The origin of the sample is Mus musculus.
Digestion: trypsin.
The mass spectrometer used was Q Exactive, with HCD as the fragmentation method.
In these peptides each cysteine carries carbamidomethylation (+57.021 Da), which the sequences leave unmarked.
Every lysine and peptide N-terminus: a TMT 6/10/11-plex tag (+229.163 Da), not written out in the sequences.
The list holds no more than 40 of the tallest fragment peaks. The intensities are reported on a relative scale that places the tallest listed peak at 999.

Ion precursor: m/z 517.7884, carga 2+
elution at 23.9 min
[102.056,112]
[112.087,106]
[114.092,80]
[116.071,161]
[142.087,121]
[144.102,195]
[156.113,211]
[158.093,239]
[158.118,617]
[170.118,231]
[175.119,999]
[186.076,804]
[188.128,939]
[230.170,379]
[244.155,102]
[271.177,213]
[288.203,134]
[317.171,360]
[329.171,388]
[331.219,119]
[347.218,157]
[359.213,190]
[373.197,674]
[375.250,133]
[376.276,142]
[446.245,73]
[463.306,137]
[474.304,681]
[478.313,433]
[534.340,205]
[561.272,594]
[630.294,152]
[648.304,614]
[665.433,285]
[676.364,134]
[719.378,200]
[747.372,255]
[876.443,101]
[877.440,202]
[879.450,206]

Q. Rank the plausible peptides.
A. ESDSVLR (high, 99%)

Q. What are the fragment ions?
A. 175.12 = y(1), 474.30 = y(4), 648.30 = b(4), 561.27 = b(3), 230.17 = whole tag, 747.37 = b(5), 158.09 = y(1)-NH3, 271.18 = y(2)-NH3, 719.38 = a(5), 359.21 = b(1), 630.29 = b(4)-H2O, 676.36 = y(6), 288.20 = y(2), 331.22 = a(1), 102.06 = Imm-E, 112.09 = Imm-R-NH3, 446.25 = b(2)

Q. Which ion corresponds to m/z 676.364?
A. For m/z 676.364, the assignment is y(6): the last 6 residues (SDSVLR), charge 1+.